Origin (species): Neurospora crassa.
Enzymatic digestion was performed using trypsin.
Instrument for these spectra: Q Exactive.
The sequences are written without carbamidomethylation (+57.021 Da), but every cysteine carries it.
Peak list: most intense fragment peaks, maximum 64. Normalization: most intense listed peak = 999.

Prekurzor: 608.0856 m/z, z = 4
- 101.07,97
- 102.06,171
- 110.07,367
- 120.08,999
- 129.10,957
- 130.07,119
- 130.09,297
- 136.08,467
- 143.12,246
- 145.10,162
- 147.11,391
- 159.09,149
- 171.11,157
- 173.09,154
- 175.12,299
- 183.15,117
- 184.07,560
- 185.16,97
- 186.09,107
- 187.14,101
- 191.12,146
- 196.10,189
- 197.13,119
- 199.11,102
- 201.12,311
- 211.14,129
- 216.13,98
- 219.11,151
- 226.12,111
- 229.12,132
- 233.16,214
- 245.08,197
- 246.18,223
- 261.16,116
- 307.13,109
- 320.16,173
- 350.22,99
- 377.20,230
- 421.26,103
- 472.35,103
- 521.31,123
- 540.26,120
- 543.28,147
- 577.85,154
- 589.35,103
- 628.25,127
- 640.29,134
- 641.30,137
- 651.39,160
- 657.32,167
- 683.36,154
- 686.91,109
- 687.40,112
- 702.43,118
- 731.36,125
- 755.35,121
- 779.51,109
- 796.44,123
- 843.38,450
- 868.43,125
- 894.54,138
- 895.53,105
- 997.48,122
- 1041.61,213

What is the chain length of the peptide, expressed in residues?
It contains 22 residues.

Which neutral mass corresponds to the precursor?
Evaluating 4 × (m/z − 1.00728) gives 2428.313 Da.

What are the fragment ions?
y1 at 147.11; y2 at 246.18; y4 at 472.35; y7 at 779.51; y8 at 894.54; y9 at 1041.61; y9(2+) at 521.31; y10(2+) at 577.85; y11(2+) at 651.39; y12(2+) at 686.91; b2 at 216.13; b5 at 543.28; b6 at 657.32; b8 at 843.38; y1-18 at 129.10; y1-17 at 130.09; b2-17 at 199.11; b6-17 at 640.29; b6-18(2+) at 320.16; int HAVL at 421.26; Imm-E at 102.06; Imm-H at 110.07; Imm-F at 120.08

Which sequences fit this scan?
KSPTENADLTAFLFDHAVLLVK
Confidence in the match: 99%
Lower-ranked matches: none close